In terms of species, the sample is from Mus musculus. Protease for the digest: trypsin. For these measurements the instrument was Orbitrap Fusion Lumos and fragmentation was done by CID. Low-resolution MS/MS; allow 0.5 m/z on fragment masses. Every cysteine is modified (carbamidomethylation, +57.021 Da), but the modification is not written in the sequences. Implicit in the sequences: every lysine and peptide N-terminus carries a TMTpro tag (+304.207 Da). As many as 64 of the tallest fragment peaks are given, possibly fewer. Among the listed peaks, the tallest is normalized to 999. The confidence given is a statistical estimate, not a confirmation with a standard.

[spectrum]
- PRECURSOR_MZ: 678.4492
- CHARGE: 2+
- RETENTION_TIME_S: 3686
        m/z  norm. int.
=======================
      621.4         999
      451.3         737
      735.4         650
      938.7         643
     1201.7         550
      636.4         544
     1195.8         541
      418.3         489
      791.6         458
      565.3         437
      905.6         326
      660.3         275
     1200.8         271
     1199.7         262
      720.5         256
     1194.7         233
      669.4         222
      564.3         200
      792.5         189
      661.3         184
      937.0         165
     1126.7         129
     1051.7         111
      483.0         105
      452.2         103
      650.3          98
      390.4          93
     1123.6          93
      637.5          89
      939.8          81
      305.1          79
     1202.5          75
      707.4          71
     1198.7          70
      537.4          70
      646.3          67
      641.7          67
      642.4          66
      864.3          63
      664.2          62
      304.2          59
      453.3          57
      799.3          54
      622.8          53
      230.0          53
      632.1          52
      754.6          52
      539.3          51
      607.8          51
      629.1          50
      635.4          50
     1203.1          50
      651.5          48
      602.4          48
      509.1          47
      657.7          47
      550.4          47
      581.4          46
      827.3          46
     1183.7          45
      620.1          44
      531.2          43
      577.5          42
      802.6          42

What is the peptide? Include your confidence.
LFAVGIK (99%)

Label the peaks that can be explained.
621.4 (y3); 451.3 (y1); 735.4 (b4); 938.7 (y6); 636.4 (b3); 418.3 (b1); 791.6 (y5); 565.3 (b2); 905.6 (b6); 720.5 (y4); 669.4 (prec-H2O++); 564.3 (y2); 452.2 (y1 isotope); 390.4 (a1); 637.5 (b3 isotope); 939.8 (y6 isotope); 537.4 (a2)